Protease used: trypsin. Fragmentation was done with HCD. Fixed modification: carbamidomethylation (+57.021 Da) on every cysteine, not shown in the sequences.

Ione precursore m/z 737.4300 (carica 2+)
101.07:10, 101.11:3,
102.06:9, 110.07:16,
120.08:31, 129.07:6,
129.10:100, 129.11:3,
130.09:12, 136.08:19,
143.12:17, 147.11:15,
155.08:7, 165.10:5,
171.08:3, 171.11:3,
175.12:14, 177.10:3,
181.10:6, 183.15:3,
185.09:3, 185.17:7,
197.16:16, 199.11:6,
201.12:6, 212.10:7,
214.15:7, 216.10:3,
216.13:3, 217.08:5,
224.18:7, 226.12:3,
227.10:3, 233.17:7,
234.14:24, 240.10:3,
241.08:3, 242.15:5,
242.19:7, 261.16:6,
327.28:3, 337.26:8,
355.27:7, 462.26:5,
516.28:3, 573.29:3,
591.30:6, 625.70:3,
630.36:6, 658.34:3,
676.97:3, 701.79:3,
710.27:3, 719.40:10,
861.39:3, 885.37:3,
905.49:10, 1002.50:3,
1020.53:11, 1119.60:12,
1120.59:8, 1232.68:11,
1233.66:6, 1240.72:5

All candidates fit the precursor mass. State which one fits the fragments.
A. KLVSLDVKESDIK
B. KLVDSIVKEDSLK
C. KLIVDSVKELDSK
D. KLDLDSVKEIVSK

Answer: C

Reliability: near certain
Ion assignments:
y1-H2O	129.10
y2	234.14
y1	147.11
y10	1119.60
y1-NH3	130.09
y11	1232.68
y9	1020.53
y6	719.40
y8	905.49
imm. E	102.06
b3-H2O	337.26
b3	355.27
b2	242.19
b2-H2O	224.18
y5	591.30
y4	462.26
b11	1240.72
y9-H2O	1002.50
a1	101.11
y5-H2O	573.29
y2-H2O	216.13
a3	327.28